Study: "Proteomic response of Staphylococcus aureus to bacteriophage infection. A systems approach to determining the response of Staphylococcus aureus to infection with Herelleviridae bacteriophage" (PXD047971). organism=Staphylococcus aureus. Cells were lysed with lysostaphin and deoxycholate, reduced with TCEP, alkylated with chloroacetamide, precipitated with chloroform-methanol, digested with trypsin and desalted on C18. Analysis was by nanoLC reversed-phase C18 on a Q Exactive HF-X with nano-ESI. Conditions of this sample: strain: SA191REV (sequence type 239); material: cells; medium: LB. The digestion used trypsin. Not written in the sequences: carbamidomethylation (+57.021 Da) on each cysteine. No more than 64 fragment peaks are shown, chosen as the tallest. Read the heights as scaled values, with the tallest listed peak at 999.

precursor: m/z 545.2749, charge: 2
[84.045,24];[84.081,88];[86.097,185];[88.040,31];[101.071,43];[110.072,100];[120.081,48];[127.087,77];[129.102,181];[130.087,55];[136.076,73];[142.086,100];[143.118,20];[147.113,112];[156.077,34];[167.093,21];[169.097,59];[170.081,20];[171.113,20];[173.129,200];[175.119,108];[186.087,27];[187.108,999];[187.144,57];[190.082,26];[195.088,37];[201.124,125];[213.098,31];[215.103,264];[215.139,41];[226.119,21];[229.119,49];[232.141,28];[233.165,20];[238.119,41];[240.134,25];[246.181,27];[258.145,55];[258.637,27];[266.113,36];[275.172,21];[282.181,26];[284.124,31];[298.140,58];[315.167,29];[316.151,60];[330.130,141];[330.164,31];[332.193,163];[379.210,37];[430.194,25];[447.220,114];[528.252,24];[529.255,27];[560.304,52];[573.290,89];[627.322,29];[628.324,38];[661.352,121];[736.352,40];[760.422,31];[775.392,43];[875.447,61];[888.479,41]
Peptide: DVDVTIDGQK
P(correct): 0.99
Modified residues: none
Calculated monoisotopic mass: 1088.5350 Da
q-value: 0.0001
Order taken from the database: D1-V2
Labelled peaks: 147.113 is y1, 275.172 is y2, 332.193 is y3, 447.220 is y4, 560.304 is y5, 661.352 is y6, 760.422 is y7, 875.447 is y8, 215.103 is b2, 330.130 is b3, 129.102 is y1-H2O, 130.087 is y1-NH3, 258.145 is y2-NH3, 315.167 is y3-NH3, 430.194 is y4-NH3, 88.040 is a1, 187.108 is a2, 173.129 is internal VT-CO, 186.087 is internal GQ, 187.144 is internal TI-CO, 201.124 is internal VT, 215.139 is internal TI, 229.119 is internal ID, 298.140 is internal DVT-H2O, 316.151 is internal DVT, 330.164 is internal TID, 84.045 is imm. Q-NH3, 84.081 is imm. K-NH3, 86.097 is imm. L/I, 101.071 is imm. Q